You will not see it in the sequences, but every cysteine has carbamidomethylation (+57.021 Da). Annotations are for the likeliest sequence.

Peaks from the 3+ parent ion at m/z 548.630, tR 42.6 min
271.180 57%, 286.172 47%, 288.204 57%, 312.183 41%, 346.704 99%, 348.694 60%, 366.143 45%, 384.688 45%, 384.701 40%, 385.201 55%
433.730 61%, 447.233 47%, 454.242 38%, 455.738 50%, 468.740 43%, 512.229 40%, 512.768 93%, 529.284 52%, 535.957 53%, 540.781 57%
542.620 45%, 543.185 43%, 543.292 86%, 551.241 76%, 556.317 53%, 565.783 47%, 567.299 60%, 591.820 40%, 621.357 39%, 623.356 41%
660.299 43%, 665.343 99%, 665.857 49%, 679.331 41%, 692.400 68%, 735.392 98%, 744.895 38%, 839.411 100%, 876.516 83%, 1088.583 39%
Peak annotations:
mz,ion
288.204,y2
621.357,y4
692.400,y5
346.704,y5++
876.516,y7
1088.583,y9
384.688,b6++
839.411,b7
735.392,b12++
271.180,y2-NH3
542.620,parent-H2O+++
Suggested sequence: RQDRPDAIAWFLR
Assignment confidence: very strong
Mods: none
Chemical formula: C74H114N24O19
Calculated mass: 1642.8692 Da
Explained intensity: 32%
Cleavages seen: 7 of 12
Protein: Conserved hypothetical cytosolic protein (CCNA_03401, A0A0H3CET9)
Species: Caulobacter vibrioides
Neutral mass: 1642.868 Da

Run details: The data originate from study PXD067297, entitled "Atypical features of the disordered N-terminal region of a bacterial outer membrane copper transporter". The sample derives from Caulobacter vibrioides NA1000. Sample conditions: strain: NA1000; medium: PYE. Proteins were subjected to digestion with trypsin. Data acquired on timsTOF Pro.